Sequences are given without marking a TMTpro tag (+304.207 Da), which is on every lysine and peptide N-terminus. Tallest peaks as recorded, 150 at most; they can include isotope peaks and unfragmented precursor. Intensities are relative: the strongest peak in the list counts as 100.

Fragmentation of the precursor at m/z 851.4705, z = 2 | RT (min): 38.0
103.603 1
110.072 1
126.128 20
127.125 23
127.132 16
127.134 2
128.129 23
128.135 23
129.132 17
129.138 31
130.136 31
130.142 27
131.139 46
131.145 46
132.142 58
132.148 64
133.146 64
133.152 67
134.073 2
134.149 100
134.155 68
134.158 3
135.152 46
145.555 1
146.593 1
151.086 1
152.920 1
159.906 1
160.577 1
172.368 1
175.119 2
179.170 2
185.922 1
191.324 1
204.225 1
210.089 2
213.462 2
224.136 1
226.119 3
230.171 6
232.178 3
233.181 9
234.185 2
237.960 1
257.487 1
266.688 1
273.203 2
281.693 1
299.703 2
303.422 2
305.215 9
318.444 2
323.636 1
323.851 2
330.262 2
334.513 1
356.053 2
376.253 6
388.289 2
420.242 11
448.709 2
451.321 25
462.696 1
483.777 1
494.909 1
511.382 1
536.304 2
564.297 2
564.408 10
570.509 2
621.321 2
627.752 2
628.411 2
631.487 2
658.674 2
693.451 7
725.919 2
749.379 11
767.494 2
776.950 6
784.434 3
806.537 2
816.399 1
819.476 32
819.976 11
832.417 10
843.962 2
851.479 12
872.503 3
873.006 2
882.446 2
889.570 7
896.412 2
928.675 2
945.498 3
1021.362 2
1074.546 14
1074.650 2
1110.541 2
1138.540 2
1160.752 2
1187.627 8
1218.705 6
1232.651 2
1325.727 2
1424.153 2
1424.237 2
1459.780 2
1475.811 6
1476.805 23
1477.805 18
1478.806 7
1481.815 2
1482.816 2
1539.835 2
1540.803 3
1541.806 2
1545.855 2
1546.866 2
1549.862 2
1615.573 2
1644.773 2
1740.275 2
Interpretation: DGSGQM(ox)LEIK
Reliability: highly likely
Elemental formula: C60[13C]14H126N14[15N]4O24S; Precursor error: +0.0 ppm; Intensity explained: 82%; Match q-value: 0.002; Order not fixed by the main ion series: G2-S3
Annotation: 126.13 [reporter], 127.13 [reporter], 127.13 [reporter], 127.13 [reporter], 128.13 [reporter], 128.14 [reporter], 129.13 [reporter], 129.14 [reporter], 130.14 [reporter], 130.14 [reporter], 131.14 [reporter], 131.15 [reporter], 132.14 [reporter], 132.15 [reporter], 133.15 [reporter], 133.15 [reporter], 134.15 [reporter], 134.16 [reporter], 134.16 [reporter], 135.15 [reporter], 305.22 [intact tag], 420.24 [b1], 451.32 [y1], 536.30 [a3], 564.30 [b3], 564.41 [y2], 621.32 [b4], 693.45 [y3], 749.38 [b5], 806.54 [y4], 819.48 [prec-CH4SO++], 819.98 [prec-CH4SO++ 13C], 832.42 [b6-CH4SO], 851.48 [prec++], 889.57 [y5-CH4SO], 896.41 [b6], 945.50 [b7-CH4SO], 1074.55 [b8-CH4SO], 1074.65 [y7-CH4SO], 1110.54 [a8], 1138.54 [b8], 1187.63 [b9-CH4SO], 1218.71 [y9-CH4SO]

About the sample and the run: Material from Mus musculus was analysed. Tissue fractions run on short SDS gels, in-gel trypsin digestion, 18-plex TMT labeling, pooled, basic pH reverse phase fractionation, nano C18 90 min gradient, Q Exactive HF data-dependent acquisition with HCD. Sample conditions: material: heart tissue; fraction: 31. Protease for the digest: trypsin. The mass spectrometer used was Q Exactive HF, with HCD as the fragmentation method.